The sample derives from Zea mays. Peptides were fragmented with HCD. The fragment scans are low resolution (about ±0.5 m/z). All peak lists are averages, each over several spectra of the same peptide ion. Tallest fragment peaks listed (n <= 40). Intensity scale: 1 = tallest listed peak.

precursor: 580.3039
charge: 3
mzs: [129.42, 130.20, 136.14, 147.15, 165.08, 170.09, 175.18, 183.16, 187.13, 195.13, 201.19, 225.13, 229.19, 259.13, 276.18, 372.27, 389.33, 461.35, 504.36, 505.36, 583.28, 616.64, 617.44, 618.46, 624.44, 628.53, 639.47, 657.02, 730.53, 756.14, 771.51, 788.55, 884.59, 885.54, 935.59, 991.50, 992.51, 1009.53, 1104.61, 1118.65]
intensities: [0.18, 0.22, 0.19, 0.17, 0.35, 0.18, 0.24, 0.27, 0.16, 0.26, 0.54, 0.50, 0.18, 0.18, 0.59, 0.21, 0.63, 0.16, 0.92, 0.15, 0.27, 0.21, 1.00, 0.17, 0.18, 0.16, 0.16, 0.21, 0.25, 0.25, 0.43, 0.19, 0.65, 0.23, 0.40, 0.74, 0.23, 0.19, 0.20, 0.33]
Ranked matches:
* EVVVGHSDADILDTLR (99%)
PTMs: none | Elemental formula: C74H123N21O27 | Calculated monoisotopic mass: 1737.8897 Da | Share of listed intensity explained: 51%
Fragment annotation: 175.18 = y1+ +R, 389.33 = y3+ +TL, 195.13 = y3++, 504.36 = y4+ +D, 617.44 = y5+ +L, 730.53 = y6+ +I, 1118.65 = y10+, 628.53 = y11++ +H, 657.02 = y12++ +G, 756.14 = y14++ +VV, 229.19 = b2+ +EV, 1009.53 = b10+, 372.27 = y3-NH3+, 991.50 = b10-H2O+, 1104.61 = b11-H2O+, 201.19 = a2+, 992.51 = b10-H2O+ 13C